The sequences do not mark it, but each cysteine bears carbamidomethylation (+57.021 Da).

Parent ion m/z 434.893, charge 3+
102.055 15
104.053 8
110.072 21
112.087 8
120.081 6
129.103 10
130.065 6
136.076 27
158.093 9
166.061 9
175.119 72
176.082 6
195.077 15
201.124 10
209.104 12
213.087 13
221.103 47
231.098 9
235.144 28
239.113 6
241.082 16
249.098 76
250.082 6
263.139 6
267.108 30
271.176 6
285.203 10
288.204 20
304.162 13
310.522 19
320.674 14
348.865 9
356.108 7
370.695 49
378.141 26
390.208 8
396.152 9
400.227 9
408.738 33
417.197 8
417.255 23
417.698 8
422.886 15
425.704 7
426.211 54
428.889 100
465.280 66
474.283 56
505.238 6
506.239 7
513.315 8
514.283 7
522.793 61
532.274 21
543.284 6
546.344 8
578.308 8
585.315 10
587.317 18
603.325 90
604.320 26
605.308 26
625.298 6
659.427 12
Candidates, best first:
* EEDIRKDIER [99%]
Modified residues: none | Monoisotopic mass: 1301.6575 Da | Explained intensity: 37% | Backbone bonds with an ion: 7 of 9 | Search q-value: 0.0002 | Species: Frankia alni | Neutral mass: 1301.657 Da | Order not fixed by the main ion series: R5-K6, D7-I8
Ion assignments:
102.055 15 a1
104.053 8 none
110.072 21 none
112.087 8 imm. R-NH3
120.081 6 none
129.103 10 none
130.065 6 none
136.076 27 none
158.093 9 y1-NH3
166.061 9 none
175.119 72 y1
176.082 6 none
195.077 15 none
201.124 10 none
209.104 12 none
213.087 13 none
221.103 47 none
231.098 9 a2
235.144 28 none
239.113 6 none
241.082 16 b2-H2O
249.098 76 none
250.082 6 none
263.139 6 none
267.108 30 none
271.176 6 none
285.203 10 none
288.204 20 none
304.162 13 y2
310.522 19 y7 3+
320.674 14 none
348.865 9 y8 3+
356.108 7 b3-H2O
370.695 49 none
378.141 26 none
390.208 8 none
396.152 9 none
400.227 9 none
408.738 33 y6 2+
417.197 8 none
417.255 23 none
417.698 8 none
422.886 15 none
425.704 7 none
426.211 54 none
428.889 100 precursor-H2O 3+
465.280 66 y7 2+
474.283 56 none
505.238 6 none
506.239 7 none
513.315 8 internal DIRK
514.283 7 y8-NH3 2+
522.793 61 y8 2+
532.274 21 y4
543.284 6 none
546.344 8 none
578.308 8 y9-H2O 2+
585.315 10 none
587.317 18 y9 2+
603.325 90 none
604.320 26 none
605.308 26 none
625.298 6 b5-H2O
659.427 12 none

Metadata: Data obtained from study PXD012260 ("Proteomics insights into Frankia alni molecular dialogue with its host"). The sample originates from Frankia alni ACN14a. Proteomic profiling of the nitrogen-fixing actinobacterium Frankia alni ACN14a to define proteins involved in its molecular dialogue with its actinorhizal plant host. Sample details: strain: ACN14a. The digesting enzyme was trypsin. Recorded on Q Exactive.